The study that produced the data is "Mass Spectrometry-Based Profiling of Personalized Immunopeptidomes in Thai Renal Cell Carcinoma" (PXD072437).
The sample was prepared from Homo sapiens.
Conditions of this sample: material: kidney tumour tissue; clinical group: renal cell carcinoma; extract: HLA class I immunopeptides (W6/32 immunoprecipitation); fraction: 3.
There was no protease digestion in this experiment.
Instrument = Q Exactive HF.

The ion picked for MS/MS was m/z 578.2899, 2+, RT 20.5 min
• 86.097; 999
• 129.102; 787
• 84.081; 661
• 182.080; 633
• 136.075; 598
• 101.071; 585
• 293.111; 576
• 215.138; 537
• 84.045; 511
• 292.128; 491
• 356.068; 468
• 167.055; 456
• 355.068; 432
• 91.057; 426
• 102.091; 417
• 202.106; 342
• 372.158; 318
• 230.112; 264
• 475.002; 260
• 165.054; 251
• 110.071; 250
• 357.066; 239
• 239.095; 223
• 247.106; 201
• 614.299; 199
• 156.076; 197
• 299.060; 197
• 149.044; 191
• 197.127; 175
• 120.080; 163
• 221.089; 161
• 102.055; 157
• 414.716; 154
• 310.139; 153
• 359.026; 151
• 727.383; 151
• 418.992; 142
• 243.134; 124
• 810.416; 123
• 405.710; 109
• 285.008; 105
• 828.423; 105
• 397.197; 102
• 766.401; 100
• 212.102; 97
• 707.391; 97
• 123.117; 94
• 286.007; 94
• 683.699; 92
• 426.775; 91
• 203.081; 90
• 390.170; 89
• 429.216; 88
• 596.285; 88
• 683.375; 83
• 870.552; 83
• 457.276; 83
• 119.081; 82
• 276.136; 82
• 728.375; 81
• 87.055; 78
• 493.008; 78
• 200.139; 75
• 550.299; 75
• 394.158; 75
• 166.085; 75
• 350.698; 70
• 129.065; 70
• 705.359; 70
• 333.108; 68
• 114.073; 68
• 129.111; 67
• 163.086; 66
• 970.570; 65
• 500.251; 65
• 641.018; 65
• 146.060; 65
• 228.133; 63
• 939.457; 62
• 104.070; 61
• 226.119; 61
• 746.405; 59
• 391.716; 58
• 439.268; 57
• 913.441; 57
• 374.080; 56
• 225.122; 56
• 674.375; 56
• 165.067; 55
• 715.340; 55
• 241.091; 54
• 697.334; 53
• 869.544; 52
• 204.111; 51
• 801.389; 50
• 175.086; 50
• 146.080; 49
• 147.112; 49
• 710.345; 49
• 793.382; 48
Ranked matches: {"ELM[Oxidation]KNLTQY": "almost certain"}
Modifications: oxidation on M3; Monoisotopic mass: 1154.5642 Da; Precursor error: +0.9 ppm; Share of listed intensity explained: 43%; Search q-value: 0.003; Protein: mRNA-decapping enzyme 1B (DCP1B, Q8IZD4); Position in protein: 125-133; Residues the ladder does not order: E1-L2, K4-T7
Interpreted peaks: 84.045 imm E-H2O, 84.081 imm K-NH3, 86.097 imm L/I, 87.055 imm N, 101.071 imm Q, 102.055 a(1), 136.075 imm Y, 182.080 y(1), 215.138 a(2), 225.122 b(2)-H2O, 243.134 b(2), 292.128 y(2)-H2O, 293.111 y(2)-NH3, 310.139 y(2), 372.158 b(3)-H2O, 390.170 b(3), 394.158 y(3)-NH3, 414.716 b(7)-H2O++, 457.276 internal KNLT, 500.251 b(4)-H2O, 614.299 b(5)-H2O, 727.383 b(6)-H2O, 728.375 b(6)-NH3, 766.401 y(6), 828.423 b(7)-H2O, 913.441 y(7)